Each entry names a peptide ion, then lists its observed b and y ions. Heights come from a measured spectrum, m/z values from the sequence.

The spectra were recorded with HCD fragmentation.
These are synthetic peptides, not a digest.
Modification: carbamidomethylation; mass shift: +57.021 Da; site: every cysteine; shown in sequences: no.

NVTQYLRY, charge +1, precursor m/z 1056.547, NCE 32
(214.119 | 100) b2
(315.166 | 32) b3
(338.182 | 17) y2
(443.225 | 64) b4
(451.266 | 23) y3
(606.288 | 92) b5
(614.330 | 21) y4
(719.372 | 22) b6
(742.388 | 19) y5
(843.436 | 14) y6
(875.473 | 90) b7

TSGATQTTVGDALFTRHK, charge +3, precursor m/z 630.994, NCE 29
(147.113 | 15) y1
(189.087 | 30) b2
(246.108 | 18) b3
(284.172 | 6) y2
(317.146 | 15) b4
(436.759 | 9) y7^2
(522.783 | 6) y9^2
(541.320 | 9) y4
(572.317 | 6) y10^2
(622.841 | 24) y11^2
(673.365 | 52) y12^2
(688.389 | 18) y5
(737.394 | 24) y13^2
(787.918 | 70) y14^2
(801.473 | 9) y6
(823.436 | 21) y15^2
(851.947 | 100) y16^2
(872.510 | 15) y7
(872.934 | 6) b17^2
(895.463 | 21) y17^2
(1044.558 | 24) y9
(1090.501 | 3) b12
(1143.627 | 6) y10
(1244.675 | 6) y11
(1345.722 | 3) y12

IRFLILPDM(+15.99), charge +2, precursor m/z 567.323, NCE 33
(166.053 | 21) y1
(270.192 | 2) b2
(281.080 | 24) y2
(378.133 | 87) y3
(417.261 | 2) b3
(491.217 | 11) y4
(530.345 | 8) b4
(643.429 | 46) b5
(756.513 | 100) b6
(968.593 | 21) b8

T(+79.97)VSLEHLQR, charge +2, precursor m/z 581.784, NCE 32
(175.119 | 36) y1
(277.164 | 10) y4^2
(281.090 | 5) b2
(303.178 | 35) y2
(341.685 | 7) y5^2
(368.122 | 2) b3
(398.227 | 16) y6^2
(416.262 | 40) y3
(441.743 | 74) y7^2
(491.277 | 18) y8^2
(553.320 | 100) y4
(682.363 | 96) y5
(795.447 | 58) y6
(882.479 | 98) y7
(981.548 | 14) y8

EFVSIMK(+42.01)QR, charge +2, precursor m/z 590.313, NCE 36
(175.119 | 10) y1
(277.118 | 30) b2
(302.665 | 2) y4^2
(303.178 | 8) y2
(376.187 | 2) b3
(439.228 | 2) b7^2
(473.283 | 21) y3
(604.324 | 65) y4
(717.408 | 27) y5
(804.440 | 100) y6
(903.508 | 36) y7

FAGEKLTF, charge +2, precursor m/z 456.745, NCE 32
(166.086 | 99) y1
(219.113 | 100) b2
(267.134 | 32) y2
(276.134 | 13) b3
(374.205 | 3) b7^2
(380.218 | 5) y3
(405.177 | 12) b4
(508.313 | 44) y4
(533.272 | 10) b5
(637.356 | 10) y5
(646.356 | 23) b6
(694.377 | 86) y6
(747.404 | 26) b7
(765.414 | 73) y7

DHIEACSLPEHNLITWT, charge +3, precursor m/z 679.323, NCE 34
(120.066 | 37) y1
(253.093 | 100) b2
(306.145 | 19) y2
(366.177 | 38) b3
(407.193 | 3) y3
(495.220 | 18) b4
(566.257 | 12) b5
(645.283 | 10) b11^2
(702.304 | 35) b12^2
(726.288 | 6) b6
(735.856 | 1) y12^2
(758.846 | 22) b13^2
(813.320 | 6) b7
(815.388 | 5) b14^2
(865.912 | 1) b15^2
(926.404 | 6) b8
(1152.499 | 4) b10

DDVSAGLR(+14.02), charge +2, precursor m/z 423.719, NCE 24
(189.135 | 3) y1
(231.061 | 25) b2
(302.219 | 1) y2
(308.692 | 5) y6^2
(330.130 | 9) b3
(359.240 | 16) y3
(417.162 | 4) b4
(430.277 | 25) y4
(517.309 | 100) y5
(616.378 | 21) y6

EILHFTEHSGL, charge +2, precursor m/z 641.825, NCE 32
(132.102 | 18) y1
(189.123 | 16) y2
(243.134 | 72) b2
(276.155 | 24) y3
(356.218 | 6) b3
(413.214 | 41) y4
(464.220 | 100) y8^2
(493.277 | 32) b4
(504.251 | 44) b8^2
(520.762 | 52) y9^2
(542.257 | 12) y5
(547.767 | 26) b9^2
(576.278 | 24) b10^2
(577.304 | 8) y10^2
(640.345 | 14) b5
(643.305 | 32) y6
(741.393 | 8) b6
(790.373 | 68) y7
(870.436 | 32) b7
(927.432 | 46) y8
(1007.495 | 9) b8
(1040.516 | 18) y9